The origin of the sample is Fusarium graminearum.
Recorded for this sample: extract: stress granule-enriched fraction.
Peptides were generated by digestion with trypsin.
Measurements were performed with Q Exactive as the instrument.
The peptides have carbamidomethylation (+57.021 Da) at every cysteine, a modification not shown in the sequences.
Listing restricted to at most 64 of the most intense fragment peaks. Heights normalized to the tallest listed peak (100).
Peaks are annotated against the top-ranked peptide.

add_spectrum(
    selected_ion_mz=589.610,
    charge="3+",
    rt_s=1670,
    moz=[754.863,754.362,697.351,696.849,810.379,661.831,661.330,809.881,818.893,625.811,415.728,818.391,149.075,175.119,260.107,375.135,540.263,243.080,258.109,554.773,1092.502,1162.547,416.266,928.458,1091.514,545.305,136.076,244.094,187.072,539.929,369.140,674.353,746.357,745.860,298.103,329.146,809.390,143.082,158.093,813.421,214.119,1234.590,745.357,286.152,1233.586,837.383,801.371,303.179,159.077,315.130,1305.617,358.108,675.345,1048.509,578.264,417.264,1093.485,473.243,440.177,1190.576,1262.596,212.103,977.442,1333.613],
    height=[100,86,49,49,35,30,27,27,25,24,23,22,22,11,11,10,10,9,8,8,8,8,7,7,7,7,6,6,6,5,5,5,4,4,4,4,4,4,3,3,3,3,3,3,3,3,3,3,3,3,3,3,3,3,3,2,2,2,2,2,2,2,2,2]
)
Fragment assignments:
- y14++ isotope, 754.863
- y14++, 754.362
- y13++ isotope, 697.351
- y13++, 696.849
- y15-NH3++ isotope, 810.379
- y12++ isotope, 661.831
- y12++, 661.330
- y15-NH3++, 809.881
- y15++ isotope, 818.893
- y11++, 625.811
- y7++, 415.728
- y15++, 818.391
- y1, 175.119
- b2, 260.107
- b3, 375.135
- b2-NH3, 243.080
- int(DAA), 258.109
- y9++, 554.773
- y10-NH3, 1162.547
- y4, 416.266
- y8-NH3, 928.458
- y9-NH3, 1091.514
- y5, 545.305
- Y immonium, 136.076
- int(QD), 244.094
- int(DA), 187.072
- y6, 674.353
- y14-H2O++ 2nd isotope, 746.357
- y14-H2O++ isotope, 745.860
- int(DAAA), 329.146
- y15-H2O++, 809.390
- int(AA), 143.082
- y1-NH3, 158.093
- y7-NH3, 813.421
- int(AAA), 214.119
- y11-NH3 isotope, 1234.590
- y14-H2O++, 745.357
- y3-NH3, 286.152
- y11-NH3, 1233.586
- y3, 303.179
- int(DA-CO), 159.077
- int(QDA), 315.130
- b3-NH3, 358.108
- b10, 1093.485
- y8++, 473.243
Proposed peptide: MQDAAAAYDREELGAR - very high, 99%
PTMs: none | Formula: C72H115N23O27S | Calculated mass: 1765.8053 Da | Matched intensity: 89% | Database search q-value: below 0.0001 | Organism: Gibberella zeae | Precursor neutral mass: 1765.808 Da | Residues whose order the peaks leave open: G14-A15